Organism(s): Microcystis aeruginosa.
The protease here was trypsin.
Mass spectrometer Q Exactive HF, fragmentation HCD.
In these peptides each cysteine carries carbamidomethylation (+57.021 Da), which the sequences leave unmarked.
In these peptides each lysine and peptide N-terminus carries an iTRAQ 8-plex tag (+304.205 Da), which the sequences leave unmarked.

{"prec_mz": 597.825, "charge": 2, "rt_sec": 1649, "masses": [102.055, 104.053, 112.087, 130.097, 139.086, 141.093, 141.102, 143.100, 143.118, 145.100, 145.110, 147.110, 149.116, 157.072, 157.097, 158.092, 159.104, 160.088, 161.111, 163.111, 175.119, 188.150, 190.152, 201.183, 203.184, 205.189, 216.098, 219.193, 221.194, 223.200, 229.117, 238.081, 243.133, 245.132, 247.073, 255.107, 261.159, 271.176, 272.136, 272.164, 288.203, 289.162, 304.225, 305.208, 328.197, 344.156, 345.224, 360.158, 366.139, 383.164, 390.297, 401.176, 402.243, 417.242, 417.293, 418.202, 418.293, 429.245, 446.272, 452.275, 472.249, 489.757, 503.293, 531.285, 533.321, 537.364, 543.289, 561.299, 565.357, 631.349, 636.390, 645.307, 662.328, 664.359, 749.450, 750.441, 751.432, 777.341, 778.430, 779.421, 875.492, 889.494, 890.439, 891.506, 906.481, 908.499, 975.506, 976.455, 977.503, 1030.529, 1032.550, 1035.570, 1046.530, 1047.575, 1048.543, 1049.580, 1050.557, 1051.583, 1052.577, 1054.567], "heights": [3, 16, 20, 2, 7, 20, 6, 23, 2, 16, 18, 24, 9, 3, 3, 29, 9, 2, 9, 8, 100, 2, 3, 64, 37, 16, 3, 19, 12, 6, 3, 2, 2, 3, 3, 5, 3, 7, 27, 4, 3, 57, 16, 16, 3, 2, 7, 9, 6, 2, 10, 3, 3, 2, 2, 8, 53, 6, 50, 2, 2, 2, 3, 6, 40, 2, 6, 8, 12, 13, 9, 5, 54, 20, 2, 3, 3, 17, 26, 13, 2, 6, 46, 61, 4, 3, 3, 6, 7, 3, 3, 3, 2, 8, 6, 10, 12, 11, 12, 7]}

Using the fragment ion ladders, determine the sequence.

Precursor m/z = 597.825, charge = 2+, neutral mass = 1193.635 Da.

y-ion series, C-terminus onward, starting at 19.018 (water plus a proton):
y1 175.119: +156.101 = R
y2 289.162: +114.043 = N
y3 418.202: +129.040 = E
y4 531.285: +113.083 = L/I
y5 662.328: +131.043 = M
y6 777.341: +115.013 = D
Final y -> MH+: 417.30 = L/I with the terminal +304.21

b ions in order from the N-terminus, measured from a proton (1.007):
b1 418.293: +417.286 = L/I with the terminal +304.21
b2 533.321: +115.028 = D
b3 664.359: +131.038 = M
b5 906.481: +242.122 = possibly E + L/I (order not shown)
Beyond the last b ion, up to the whole peptide (MH+, less water): 270.15 = possibly N + R (order not shown)

The spectrum matches LDMIENR, whose calculated mass is 1193.638 Da. The masses do not tell L from I, so that choice is not read from the ladders.

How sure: confident
Peak assignments: y1 = 175.119, y2 = 289.162, y5 = 662.328, b1 = 418.293, b2 = 533.321, y1-NH3 = 158.092, y2-NH3 = 272.136, immonium R-NH3 = 112.087, b3 = 664.359, y6 = 777.341, immonium M = 104.053, intact tag = 305.208, a1 = 390.297, internal-DMI = 360.158, y3 = 418.202, y4 = 531.285, y5-NH3 = 645.307, b5 = 906.481, immonium E = 102.055, y3-NH3 = 401.176
Apparently also in the isolation window: LFANTGIR (2+, m/z 598.36): y2 = 288.203, y3 = 345.224, y4 = 446.272, y6 = 631.349, b4 = 750.441